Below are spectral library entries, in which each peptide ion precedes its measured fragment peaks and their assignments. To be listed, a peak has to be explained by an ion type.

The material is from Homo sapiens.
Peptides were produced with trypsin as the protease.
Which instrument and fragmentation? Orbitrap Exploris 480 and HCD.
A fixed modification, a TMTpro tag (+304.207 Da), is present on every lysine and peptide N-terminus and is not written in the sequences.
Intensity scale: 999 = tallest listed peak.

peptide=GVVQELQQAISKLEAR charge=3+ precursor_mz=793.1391
158.093 = 141 = y1-NH3
175.119 = 903 = y1
246.156 = 814 = y2
258.109 = 178 = internal QE
305.215 = 456 = whole tag
362.236 = 441 = b1
433.309 = 361 = a2
461.304 = 999 = b2
488.283 = 154 = y4
560.372 = 922 = b3
688.431 = 626 = b4
817.474 = 784 = b5
930.556 = 290 = b6
1007.617 = 552 = y6
1120.697 = 331 = y7
1191.736 = 477 = y8
1319.801 = 339 = y9
1430.827 = 137 = y10-NH3
1447.855 = 336 = y10
1560.938 = 249 = y11
1689.982 = 161 = y12
How sure: 99%